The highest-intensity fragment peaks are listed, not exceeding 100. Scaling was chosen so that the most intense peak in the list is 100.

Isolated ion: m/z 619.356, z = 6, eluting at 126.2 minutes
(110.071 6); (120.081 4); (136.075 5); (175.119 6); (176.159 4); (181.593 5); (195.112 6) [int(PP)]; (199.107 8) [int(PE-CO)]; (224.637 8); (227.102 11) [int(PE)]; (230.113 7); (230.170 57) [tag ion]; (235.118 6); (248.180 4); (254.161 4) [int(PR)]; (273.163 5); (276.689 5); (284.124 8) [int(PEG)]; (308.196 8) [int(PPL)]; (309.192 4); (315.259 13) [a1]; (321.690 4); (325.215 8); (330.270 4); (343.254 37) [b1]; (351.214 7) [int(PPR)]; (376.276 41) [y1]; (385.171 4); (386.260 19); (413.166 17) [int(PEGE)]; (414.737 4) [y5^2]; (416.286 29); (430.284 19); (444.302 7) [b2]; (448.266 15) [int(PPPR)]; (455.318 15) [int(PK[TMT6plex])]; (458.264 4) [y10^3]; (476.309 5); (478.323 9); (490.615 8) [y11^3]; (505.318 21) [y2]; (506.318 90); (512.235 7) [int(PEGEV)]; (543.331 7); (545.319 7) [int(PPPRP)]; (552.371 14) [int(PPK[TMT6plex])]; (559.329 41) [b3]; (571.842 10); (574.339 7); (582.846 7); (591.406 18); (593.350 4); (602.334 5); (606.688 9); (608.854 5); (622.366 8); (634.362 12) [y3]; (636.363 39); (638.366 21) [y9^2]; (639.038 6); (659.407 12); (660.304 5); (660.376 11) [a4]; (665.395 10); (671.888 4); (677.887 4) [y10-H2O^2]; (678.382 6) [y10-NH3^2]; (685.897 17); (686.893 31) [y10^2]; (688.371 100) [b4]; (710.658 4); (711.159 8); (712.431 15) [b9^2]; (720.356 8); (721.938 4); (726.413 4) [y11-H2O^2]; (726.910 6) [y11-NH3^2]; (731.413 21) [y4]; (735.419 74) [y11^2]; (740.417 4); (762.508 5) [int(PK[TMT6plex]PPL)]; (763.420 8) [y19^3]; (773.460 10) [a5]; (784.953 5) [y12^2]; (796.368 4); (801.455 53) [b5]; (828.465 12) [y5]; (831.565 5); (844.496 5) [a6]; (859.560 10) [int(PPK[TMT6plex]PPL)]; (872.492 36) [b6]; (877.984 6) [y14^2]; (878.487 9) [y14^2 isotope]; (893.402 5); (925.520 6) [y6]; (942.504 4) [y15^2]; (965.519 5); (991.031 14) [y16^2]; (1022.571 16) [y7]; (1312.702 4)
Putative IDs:
  [TMT6plex]-LTDELAPPK[TMT6plex]PPLPEGEVPPPRPPPPEEK[TMT6plex]	99%
Bonds covered: 21 of 27
Observed mass: 3710.092 Da

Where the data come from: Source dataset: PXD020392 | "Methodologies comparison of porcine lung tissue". The sample under study is from Sus scrofa domesticus. The sample: material: lung tissue; tmt mix: control and hydrogen sulfide inhalation lung samples; fraction: fraction 4. Proteolytic enzyme: trypsin. Fragmentation: HCD; instrument: Orbitrap Fusion Lumos.